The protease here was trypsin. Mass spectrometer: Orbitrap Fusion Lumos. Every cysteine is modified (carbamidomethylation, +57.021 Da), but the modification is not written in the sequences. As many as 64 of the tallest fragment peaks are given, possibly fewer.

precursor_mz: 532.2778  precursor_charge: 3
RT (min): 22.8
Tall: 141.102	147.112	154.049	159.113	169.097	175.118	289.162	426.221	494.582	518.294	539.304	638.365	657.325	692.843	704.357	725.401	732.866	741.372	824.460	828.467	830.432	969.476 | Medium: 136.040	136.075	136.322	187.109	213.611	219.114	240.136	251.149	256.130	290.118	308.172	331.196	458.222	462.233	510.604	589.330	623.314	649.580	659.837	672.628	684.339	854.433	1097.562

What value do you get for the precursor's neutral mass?
1593.812 Da, calculated as (m/z − 1.00728) × 3.

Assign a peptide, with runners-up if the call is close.
IPASEKDESVLHNR - 99%

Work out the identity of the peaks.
{"y13+++": 494.582, "y12++": 692.843, "b7+": 741.372, "y11++": 657.325, "y4+": 539.304, "y3+": 426.221, "y5+": 638.365, "y8+": 969.476, "y1+": 175.118, "y6+": 725.401, "y2+": 289.162, "internal PA": 169.097, "internal PA-CO": 141.102, "internal SV-CO": 159.113, "y13-NH3++": 732.866, "y12-NH3++": 684.339, "y7+": 854.433, "y9+": 1097.562, "y12+++": 462.233, "y3++": 213.611, "internal PAS": 256.130, "internal LH": 251.149, "internal SV": 187.109}